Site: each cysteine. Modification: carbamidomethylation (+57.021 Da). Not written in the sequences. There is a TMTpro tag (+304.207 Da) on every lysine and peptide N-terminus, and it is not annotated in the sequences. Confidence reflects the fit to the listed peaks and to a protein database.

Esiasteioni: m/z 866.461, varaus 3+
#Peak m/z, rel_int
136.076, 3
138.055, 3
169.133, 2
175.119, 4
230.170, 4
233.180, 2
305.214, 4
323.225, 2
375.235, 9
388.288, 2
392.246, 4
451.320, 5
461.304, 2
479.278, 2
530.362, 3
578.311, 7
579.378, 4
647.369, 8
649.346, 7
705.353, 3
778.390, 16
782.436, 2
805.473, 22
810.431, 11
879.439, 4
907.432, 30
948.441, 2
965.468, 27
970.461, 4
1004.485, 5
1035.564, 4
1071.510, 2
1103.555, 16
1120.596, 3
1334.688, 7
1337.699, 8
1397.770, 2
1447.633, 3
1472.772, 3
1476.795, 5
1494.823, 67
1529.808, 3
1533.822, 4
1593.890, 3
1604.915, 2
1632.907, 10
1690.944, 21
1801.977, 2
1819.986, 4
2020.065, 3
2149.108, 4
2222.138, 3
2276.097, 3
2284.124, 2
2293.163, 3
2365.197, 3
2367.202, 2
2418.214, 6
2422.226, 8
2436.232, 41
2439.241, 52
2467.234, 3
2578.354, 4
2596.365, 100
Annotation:
| m/z | ion |
|---|---|
| 175.119 | y(1) +R |
| 375.235 | y(3) +LS |
| 705.353 | y(6) +SQD |
| 965.468 | y(8) +PY |
| 1397.770 | y(9) +K |
| 1494.823 | y(10) +P |
| 1593.890 | y(11) +V |
| 1690.944 | y(12) +P |
| 1819.986 | y(13) +E |
| 2020.065 | y(15) +AE |
| 2149.108 | y(16) +E |
| 392.246 | b(1) +S |
| 578.311 | b(3) +GE |
| 649.346 | b(4) +A |
| 778.390 | b(5) +E |
| 907.432 | b(6) +E |
| 1004.485 | b(7) +P |
| 1103.555 | b(8) +V |
| 1632.907 | b(10) +PK |
| 948.441 | y(8)-NH3 |
| 1801.977 | y(13)-H2O |
| 879.439 | a(6) |
| 1604.915 | a(10) |
| 530.362 | internal PK |
| 136.076 | imm(Y) |
| 305.214 | cleaved tag |
Best hit: SGEAEEPVPKPYSQDLSR
Reliability: near certain, 99%
Mods: only the fixed ones; Chemical formula: C101[13C]14H183N25[15N]4O38; Calculated monoisotopic mass: 2596.3630 Da; Bonds covered: 13 of 17; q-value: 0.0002; Protein: Protein bassoon (Bsn, O88778); Protein positions: 655-672; Organism: Rattus norvegicus; Stretches of unproven order: P11-Y12, S13-D15, L16-S17

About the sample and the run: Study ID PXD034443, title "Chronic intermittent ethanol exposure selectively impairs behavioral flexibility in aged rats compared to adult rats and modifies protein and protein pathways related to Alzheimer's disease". The analysed material came from Rattus norvegicus. Conditions of this sample: material: hippocampus; time: aged (70 weeks old at start); tmt mix: ethanol gavage and water gavage rats; fraction: 17. The peptides come from proteins digested with trypsin. Data were collected on Q Exactive HF.